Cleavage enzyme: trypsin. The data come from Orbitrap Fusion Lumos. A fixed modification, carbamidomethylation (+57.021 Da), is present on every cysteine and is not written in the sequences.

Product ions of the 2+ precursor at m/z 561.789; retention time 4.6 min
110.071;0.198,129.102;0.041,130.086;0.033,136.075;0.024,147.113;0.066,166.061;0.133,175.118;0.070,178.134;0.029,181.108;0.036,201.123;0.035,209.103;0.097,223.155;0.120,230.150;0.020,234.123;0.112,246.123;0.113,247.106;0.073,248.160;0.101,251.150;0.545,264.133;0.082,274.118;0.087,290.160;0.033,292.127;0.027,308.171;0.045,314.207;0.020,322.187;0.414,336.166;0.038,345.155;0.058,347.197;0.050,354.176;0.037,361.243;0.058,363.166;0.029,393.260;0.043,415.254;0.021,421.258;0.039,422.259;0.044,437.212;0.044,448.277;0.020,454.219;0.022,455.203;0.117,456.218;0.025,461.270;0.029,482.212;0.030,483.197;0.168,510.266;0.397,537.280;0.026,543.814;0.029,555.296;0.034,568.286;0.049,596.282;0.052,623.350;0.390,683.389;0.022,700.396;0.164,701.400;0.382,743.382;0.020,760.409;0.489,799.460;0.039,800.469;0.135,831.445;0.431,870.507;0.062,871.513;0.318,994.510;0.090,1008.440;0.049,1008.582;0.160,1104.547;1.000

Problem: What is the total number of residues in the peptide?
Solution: The peptide has 9 residues.

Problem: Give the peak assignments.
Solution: imm H = 110.071, imm Y = 136.075, y1 = 175.118, a2 = 264.133, b2-H2O = 274.118, b2 = 292.127, b3-H2O = 345.155, b3 = 363.166, b4-H2O = 482.212, b4-NH3 = 483.197, y4 = 510.266, b5-NH3 = 596.282, y5 = 623.350, y6-NH3 = 743.382, y6 = 760.409, y7 = 831.445, y8 = 994.510

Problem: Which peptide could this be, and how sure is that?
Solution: {"QYAHIYATR": "99%"}
Probable co-eluting peptide: LHAVPAANTVK/2 at m/z 560.83, with y1 = 147.113, b2 = 251.150, b3 = 322.187, b4 = 421.258, y4 = 461.270, y7 = 700.396, y8 = 799.460, y9 = 870.507